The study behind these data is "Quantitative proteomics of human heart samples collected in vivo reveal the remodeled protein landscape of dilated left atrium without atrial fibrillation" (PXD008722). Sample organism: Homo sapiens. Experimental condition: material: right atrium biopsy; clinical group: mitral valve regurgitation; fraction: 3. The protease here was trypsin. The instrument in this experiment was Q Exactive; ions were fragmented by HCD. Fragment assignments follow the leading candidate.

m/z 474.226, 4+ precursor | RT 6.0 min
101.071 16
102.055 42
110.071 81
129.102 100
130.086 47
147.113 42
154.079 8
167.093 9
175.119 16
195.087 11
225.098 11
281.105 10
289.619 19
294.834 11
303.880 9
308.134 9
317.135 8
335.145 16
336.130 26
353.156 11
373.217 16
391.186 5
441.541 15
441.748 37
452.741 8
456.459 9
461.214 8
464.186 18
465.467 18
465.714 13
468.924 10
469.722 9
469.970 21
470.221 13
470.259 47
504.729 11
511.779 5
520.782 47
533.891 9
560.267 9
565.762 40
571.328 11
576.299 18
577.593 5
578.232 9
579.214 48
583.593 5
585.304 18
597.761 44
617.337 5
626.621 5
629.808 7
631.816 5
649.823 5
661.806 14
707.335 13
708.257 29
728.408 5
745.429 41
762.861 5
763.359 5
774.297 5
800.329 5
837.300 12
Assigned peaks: y1 (147.113), y7 (745.429), y7^2 (373.217), y8^2 (441.748), y8^3 (294.834), y9^2 (470.259), y10^2 (520.782), y11^2 (585.304), y12^2 (649.823), y13^2 (707.335), y15^3 (560.267), b3 (353.156), y1-H2O (129.102), y1-NH3 (130.086), y7-NH3 (728.408), y10-H2O^2 (511.779), y11-H2O^2 (576.299), b3-H2O (335.145), b3-NH3 (336.130), b4-NH3 (464.186), b5-H2O (578.232), b5-NH3 (579.214), b5-H2O^2 (289.619), b6-NH3 (708.257), b7-NH3 (837.300), a1 (101.071), prec-H2O^4 (469.722), prec-NH3^4 (469.970), GH-CO internal (167.093), GH internal (195.087), SH internal (225.098), E immonium (102.055), H immonium (110.071), prec-NH3^4 isotope (470.221)
Peptide call: QSHQDEETGHGQRGSIK
ID confidence: 99%
Modified residues: none | Chemical formula: C75H120N28O30 | Monoisotopic mass: 1892.8725 Da | Explained intensity: 72% | Cleavages seen: 10 of 16 | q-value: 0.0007 | Precursor neutral mass: 1892.875 Da